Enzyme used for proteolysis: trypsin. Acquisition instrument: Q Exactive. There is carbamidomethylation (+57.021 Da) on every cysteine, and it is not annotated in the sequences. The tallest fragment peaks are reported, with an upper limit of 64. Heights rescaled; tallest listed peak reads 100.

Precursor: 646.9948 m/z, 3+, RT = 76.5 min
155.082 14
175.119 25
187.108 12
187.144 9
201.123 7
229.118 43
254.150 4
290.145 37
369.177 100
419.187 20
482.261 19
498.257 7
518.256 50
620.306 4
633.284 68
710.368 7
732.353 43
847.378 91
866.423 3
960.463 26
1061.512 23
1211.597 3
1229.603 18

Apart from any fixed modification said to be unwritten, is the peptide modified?
No modification to report.

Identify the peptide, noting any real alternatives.
IDLPGVDPATIDVDVEDR (0.99)

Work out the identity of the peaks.
PGVD internal = 369.177; y7 = 847.378; y5 = 633.284; y4 = 518.256; y6 = 732.353; b2 = 229.118; y2 = 290.145; y8 = 960.463; y1 = 175.119; y9 = 1061.512; y3 = 419.187; y11 = 1229.603; PG internal = 155.082; PATID internal = 498.257; a2 = 201.123; b7 = 710.368; PGV internal = 254.150; y11-H2O = 1211.597

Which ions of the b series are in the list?
b2 and b7.

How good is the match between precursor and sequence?
Calculated m/z 646.9933 implies an error of +2.3 ppm.

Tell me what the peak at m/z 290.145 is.
The m/z 290.145 peak is y2, meaning the last 2 residues (DR), charge 1+.